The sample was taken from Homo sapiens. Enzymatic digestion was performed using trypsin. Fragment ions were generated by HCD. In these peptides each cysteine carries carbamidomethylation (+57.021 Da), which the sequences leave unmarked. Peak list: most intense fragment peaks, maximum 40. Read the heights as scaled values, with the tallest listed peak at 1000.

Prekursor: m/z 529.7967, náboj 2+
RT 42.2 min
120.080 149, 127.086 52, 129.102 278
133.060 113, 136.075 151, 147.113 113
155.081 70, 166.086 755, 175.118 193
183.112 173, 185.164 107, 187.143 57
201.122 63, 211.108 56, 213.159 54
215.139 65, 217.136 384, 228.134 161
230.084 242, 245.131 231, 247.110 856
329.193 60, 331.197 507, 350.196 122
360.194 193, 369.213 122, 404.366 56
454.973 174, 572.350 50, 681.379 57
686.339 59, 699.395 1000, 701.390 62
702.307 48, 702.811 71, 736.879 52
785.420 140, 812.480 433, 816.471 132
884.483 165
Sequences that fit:
1. VM[+15.9949]LPSLAPSK [strong, 90%]
Error: -5.0 ppm
Backbone bonds with an ion: 4 of 9
Taxon: Homo sapiens
Observed mass: 1057.579 Da
Order not shown by the fragments: V1-M2, P4-A7, P8-S9
Ion assignments: y1-H2O (129.102) | y1 (147.113) | b2-CH4SO (183.112) | b2 (247.110) | y3 (331.197) | b3 (360.194) | internal PSLA (369.213) | y7 (699.395) | y8 (812.480)